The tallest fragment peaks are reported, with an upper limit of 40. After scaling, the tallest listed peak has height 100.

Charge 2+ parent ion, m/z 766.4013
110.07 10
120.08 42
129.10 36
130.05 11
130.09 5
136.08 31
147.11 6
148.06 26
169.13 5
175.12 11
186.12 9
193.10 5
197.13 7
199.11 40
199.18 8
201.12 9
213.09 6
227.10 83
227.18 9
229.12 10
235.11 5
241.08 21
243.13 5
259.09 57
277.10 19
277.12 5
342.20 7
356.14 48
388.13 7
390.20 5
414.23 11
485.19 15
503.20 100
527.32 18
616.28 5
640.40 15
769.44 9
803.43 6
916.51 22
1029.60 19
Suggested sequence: LGKDLIEFIPEEE, 0.99
Molecular formula: C70H110N14O24; Monoisotopic mass: 1530.7817 Da; Matched intensity: 80%; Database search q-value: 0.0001
Assignments: 120.08 -> imm. F, 130.05 -> y1-H2O, 148.06 -> y1, 186.12 -> internal GK, 199.11 -> internal PE-CO, 199.18 -> internal LI-CO, 201.12 -> internal DL-CO, 227.10 -> internal PE, 227.18 -> internal LI, 229.12 -> internal DL, 243.13 -> internal IE, 259.09 -> y2-H2O, 277.10 -> y2, 277.12 -> internal EF, 342.20 -> internal DLI, 356.14 -> internal PEE, 388.13 -> y3-H2O, 390.20 -> internal IEF, 414.23 -> b4, 485.19 -> y4-H2O, 503.20 -> y4, 527.32 -> b5, 616.28 -> y5, 640.40 -> b6, 769.44 -> b7, 916.51 -> b8, 1029.60 -> b9

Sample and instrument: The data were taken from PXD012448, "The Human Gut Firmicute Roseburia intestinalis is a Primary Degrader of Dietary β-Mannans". Origin (species): Roseburia intestinalis L1-82. Recorded for this sample: strain: L1-82; genome: PRJNA30005; medium: YCFA with 0.5% glucose; time: mid-exponential phase. Cleavage enzyme: trypsin. Acquisition: HCD on Q Exactive.